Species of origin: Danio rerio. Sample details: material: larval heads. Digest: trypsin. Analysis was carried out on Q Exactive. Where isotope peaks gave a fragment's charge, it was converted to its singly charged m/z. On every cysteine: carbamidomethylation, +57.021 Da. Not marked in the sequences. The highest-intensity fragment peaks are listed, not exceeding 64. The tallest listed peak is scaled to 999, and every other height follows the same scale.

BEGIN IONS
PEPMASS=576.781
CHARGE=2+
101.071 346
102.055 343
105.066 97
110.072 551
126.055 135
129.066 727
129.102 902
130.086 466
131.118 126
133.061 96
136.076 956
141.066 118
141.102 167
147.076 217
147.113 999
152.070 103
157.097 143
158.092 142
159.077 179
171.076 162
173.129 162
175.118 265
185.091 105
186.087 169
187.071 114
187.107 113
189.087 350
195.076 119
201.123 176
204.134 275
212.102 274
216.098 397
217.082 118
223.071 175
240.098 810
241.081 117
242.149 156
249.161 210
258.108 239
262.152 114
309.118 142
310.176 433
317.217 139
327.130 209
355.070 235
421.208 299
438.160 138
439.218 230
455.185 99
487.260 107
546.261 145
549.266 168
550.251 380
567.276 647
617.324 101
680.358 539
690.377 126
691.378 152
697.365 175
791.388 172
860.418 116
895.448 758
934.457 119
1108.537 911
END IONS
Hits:
  EQSQIQEYK (confidence 0.99)
Modifications: none | Calculated monoisotopic mass: 1151.5459 Da | Bonds covered: 6 of 8 | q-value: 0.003 | Neutral mass: 1151.547 Da
Fragment matches:
101.071: imm(Q)
102.055: a1+
129.102: y1-H2O+
130.086: y1-NH3+
136.076: imm(Y)
147.113: y1+
216.098: internal-QS
240.098: b2-H2O+
241.081: b2-NH3+
242.149: internal-QI
258.108: b2+
310.176: y2+
327.130: b3-H2O+
421.208: y3-H2O+
439.218: y3+
455.185: b4-H2O+
549.266: y4-H2O+
550.251: y4-NH3+
567.276: y4+
680.358: y5+
791.388: y6-NH3+
895.448: y7+